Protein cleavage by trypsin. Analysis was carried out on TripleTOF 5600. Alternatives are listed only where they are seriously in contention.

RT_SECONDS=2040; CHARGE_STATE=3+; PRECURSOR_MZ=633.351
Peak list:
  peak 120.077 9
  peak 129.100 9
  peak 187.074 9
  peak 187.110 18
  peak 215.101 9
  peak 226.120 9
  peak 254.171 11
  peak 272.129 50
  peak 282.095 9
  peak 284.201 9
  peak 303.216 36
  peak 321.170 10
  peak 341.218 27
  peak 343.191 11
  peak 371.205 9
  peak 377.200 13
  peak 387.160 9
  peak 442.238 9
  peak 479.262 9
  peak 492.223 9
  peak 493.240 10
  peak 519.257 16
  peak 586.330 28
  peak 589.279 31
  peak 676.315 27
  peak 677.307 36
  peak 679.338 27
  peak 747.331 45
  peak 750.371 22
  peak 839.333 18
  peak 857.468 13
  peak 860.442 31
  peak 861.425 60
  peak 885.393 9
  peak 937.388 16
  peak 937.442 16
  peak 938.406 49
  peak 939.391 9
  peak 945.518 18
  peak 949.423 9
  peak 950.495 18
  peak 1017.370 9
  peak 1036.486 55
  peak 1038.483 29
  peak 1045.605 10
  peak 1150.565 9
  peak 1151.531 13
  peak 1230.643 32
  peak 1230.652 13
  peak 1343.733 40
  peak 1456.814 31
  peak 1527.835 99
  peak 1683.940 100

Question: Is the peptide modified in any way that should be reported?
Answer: The answer is no.

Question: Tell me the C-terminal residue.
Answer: Arginine, written R.

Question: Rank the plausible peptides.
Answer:
- DVGVAIIGQTSSLAPADKR, 0.99

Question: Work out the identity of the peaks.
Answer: 187.11 = a2; 215.10 = b2; 272.13 = b3; 303.22 = y2; 341.22 = internal-GVAI; 442.24 = b5; 586.33 = y5; 857.47 = y8; 1230.64 = y12; 1343.73 = y13; 1456.81 = y14; 1527.84 = y15; 1683.94 = y17

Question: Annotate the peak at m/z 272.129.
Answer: It is b3 at m/z 272.129: the first 3 residues (DVG), charge 1+.